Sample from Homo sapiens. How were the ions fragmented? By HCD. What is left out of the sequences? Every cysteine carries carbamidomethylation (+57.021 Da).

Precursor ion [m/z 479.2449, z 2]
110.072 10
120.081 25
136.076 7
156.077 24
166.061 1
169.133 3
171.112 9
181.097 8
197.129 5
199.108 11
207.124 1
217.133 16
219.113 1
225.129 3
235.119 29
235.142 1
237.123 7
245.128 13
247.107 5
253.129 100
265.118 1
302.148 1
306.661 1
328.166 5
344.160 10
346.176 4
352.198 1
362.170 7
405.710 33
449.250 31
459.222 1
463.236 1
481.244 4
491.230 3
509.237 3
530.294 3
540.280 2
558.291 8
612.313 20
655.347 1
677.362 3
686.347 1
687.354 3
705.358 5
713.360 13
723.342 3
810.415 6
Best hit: FPTYPVPH
Reliability: near certain, 99%
Other candidates: -
Mods: none
Monoisotopic mass: 956.4756 Da
Mass error: -0.4 ppm
Explained intensity: 96%
Bonds covered: 7 of 7
Source protein: Spermatid perinuclear RNA-binding protein (STRBP, Q96SI9)
Organism: Homo sapiens
Measured neutral mass: 956.475 Da
Assignments: Imm-H at 110.072, Imm-F at 120.081, Imm-Y at 136.076, y1 at 156.077, int(PV-28) at 169.133, int(PT-28) at 171.112, int(PT-18) at 181.097, int(PV) at 197.129, int(PT) at 199.108, a2 at 217.133, y4(2+) at 225.129, y2-18 at 235.119, int(TY-28) at 237.123, b2 at 245.128, int(TY-18) at 247.107, y2 at 253.129, int(TY) at 265.118, y5(2+) at 306.661, b3-18 at 328.166, int(PTY-18) at 344.160, b3 at 346.176, y3 at 352.198, int(PTY) at 362.170, y7(2+) at 405.710, y4 at 449.250, int(PTYP) at 459.222, a4 at 481.244, b4-18 at 491.230, b4 at 509.237, int(PTYPV) at 558.291, y5 at 612.313, int(PTYPVP) at 655.347, a6 at 677.362, b6-18 at 687.354, b6 at 705.358, y6 at 713.360, y7 at 810.415